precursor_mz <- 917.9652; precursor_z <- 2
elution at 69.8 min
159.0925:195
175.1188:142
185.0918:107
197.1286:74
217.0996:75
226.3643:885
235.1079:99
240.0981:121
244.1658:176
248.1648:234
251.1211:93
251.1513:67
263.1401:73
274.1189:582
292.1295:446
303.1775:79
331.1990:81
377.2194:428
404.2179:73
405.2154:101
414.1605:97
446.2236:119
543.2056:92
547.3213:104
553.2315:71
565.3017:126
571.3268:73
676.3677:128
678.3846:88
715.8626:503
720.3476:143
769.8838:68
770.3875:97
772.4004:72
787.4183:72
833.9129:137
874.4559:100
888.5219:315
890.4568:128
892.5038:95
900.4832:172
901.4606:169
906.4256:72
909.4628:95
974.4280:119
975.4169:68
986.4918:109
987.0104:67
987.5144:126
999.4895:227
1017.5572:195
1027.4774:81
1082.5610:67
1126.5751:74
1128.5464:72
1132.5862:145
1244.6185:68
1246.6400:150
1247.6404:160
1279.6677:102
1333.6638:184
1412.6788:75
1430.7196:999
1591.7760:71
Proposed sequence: FSGLPSNDEPILSFSPK (high)
Formula: C84H127N19O27
Precursor error: +0.5 ppm
Matched intensity: 52%
Bonds covered: 12 of 16
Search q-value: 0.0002
Measured neutral mass: 1833.916 Da
Fragment annotation:
159.0925:195 (?)
175.1188:142 (?)
185.0918:107 (internal PS)
197.1286:74 (?)
217.0996:75 (b2-H2O)
226.3643:885 (?)
235.1079:99 (b2)
240.0981:121 (?)
244.1658:176 (y2)
248.1648:234 (?)
251.1211:93 (?)
251.1513:67 (?)
263.1401:73 (?)
274.1189:582 (b3-H2O)
292.1295:446 (b3)
303.1775:79 (?)
331.1990:81 (y3)
377.2194:428 (a4)
404.2179:73 (?)
405.2154:101 (b4)
414.1605:97 (internal PSND)
446.2236:119 (?)
543.2056:92 (internal PSNDE)
547.3213:104 (?)
553.2315:71 (?)
565.3017:126 (y5)
571.3268:73 (?)
676.3677:128 (?)
678.3846:88 (y6)
715.8626:503 (y13^2)
720.3476:143 (?)
769.8838:68 (?)
770.3875:97 (?)
772.4004:72 (y14^2)
787.4183:72 (?)
833.9129:137 (?)
874.4559:100 (?)
888.5219:315 (y8)
890.4568:128 (?)
892.5038:95 (?)
900.4832:172 (?)
901.4606:169 (?)
906.4256:72 (?)
909.4628:95 (p-NH3^2)
974.4280:119 (?)
975.4169:68 (?)
986.4918:109 (?)
987.0104:67 (?)
987.5144:126 (?)
999.4895:227 (?)
1017.5572:195 (y9)
1027.4774:81 (?)
1082.5610:67 (?)
1126.5751:74 (?)
1128.5464:72 (?)
1132.5862:145 (y10)
1244.6185:68 (?)
1246.6400:150 (y11)
1247.6404:160 (y11 iso1)
1279.6677:102 (?)
1333.6638:184 (y12)
1412.6788:75 (?)
1430.7196:999 (y13)
1591.7760:71 (b15)

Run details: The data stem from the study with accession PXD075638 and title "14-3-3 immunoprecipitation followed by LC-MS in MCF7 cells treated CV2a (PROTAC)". In terms of species, the sample is from Homo sapiens. Sample details: strain: MCF7; material: cells; extract: pan-14-3-3 immunoprecipitation. Digestion protease: trypsin. Instrument: Orbitrap Exploris 480 (fragmentation by HCD).